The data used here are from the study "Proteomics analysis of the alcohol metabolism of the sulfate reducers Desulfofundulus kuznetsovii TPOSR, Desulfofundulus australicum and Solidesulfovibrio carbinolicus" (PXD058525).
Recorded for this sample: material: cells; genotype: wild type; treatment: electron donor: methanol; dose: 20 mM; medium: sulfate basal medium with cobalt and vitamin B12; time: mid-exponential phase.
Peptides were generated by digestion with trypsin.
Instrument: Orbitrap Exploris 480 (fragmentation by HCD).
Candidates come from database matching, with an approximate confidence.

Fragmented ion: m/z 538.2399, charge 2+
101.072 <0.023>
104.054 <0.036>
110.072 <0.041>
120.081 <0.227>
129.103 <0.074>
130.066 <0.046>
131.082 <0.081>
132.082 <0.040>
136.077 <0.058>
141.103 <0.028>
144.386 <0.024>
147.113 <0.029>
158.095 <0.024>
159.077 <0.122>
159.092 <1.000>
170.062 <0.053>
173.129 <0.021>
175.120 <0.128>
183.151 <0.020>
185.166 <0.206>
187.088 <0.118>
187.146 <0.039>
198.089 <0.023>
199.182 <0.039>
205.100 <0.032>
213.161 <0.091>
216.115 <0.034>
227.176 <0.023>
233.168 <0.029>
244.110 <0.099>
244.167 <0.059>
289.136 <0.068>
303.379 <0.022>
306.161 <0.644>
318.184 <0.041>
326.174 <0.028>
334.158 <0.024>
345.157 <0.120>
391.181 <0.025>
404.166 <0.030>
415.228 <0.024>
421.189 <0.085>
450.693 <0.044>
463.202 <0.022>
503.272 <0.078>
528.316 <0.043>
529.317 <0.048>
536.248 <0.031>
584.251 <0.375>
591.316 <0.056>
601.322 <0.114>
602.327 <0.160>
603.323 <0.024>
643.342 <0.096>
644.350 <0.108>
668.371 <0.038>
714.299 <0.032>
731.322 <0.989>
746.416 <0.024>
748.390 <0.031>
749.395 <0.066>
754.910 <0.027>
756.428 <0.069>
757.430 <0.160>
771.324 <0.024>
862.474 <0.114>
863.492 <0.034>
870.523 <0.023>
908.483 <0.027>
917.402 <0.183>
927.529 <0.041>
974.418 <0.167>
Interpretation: TGWFYDMR, 99%
PTMs: none
Elemental formula: C50H66N12O13S
Error: +5.5 ppm
Bonds covered: 7 of 7
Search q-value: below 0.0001
Protein: RlmI/RlmK family 23S rRNA methyltransferase (C3Y92_00465, A0A4V0YQC2)
Position in protein: 202-209
Measured neutral mass: 1074.465 Da
Residues the ladder does not order: none
Identified fragments: imm. M at 104.054; imm. F at 120.081; a(2) at 131.082; imm. Y at 136.077; y(1)-NH3 at 158.095; b(2) at 159.077; imm. W at 159.092; y(1) at 175.120; internal GW-CO at 216.115; internal GW at 244.110; y(2)-NH3 at 289.136; y(2) at 306.161; internal WF at 334.158; b(3) at 345.157; internal GWF at 391.181; y(3)-NH3 at 404.166; y(3) at 421.189; y(6)-NH3^2 at 450.693; y(4) at 584.251; y(5)-NH3 at 714.299; y(5) at 731.322; y(6) at 917.402; y(7) at 974.418